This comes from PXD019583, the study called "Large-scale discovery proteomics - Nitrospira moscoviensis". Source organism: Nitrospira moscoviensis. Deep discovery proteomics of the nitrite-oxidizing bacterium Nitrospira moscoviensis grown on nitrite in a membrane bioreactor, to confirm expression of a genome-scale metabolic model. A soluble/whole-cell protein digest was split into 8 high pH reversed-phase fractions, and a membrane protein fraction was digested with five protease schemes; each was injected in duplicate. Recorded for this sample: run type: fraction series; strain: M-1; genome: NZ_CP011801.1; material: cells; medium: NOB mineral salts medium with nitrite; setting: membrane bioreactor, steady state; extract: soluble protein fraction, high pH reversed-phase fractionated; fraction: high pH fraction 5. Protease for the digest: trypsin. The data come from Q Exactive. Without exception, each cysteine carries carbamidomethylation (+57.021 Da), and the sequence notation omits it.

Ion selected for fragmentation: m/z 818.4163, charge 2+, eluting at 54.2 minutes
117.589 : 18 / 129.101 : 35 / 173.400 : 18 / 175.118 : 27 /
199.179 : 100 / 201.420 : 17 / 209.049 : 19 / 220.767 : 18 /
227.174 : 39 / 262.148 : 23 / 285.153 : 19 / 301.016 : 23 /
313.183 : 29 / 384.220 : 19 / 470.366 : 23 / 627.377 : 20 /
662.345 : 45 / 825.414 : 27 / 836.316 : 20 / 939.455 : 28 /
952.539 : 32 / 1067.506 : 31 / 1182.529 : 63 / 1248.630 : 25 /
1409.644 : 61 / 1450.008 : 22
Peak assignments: 175.118 (y1+), 262.148 (y2+), 662.345 (y6+), 825.414 (y7+), 939.455 (y8+), 1067.506 (y9+), 1182.529 (y10+), 1409.644 (y13+), 227.174 (b2+), 199.179 (a2+)
Proposed sequence: IIAGVDQNYTGEISR
Est. probability: 0.99
Error: -5.1 ppm | Share of listed intensity explained: 55% | Protein match: Energy-dependent translational throttle protein EttA (yjjK, A0A0K2GK24) | Residues: 55-69 | Stretches of unproven order: A3-V5, T10-I13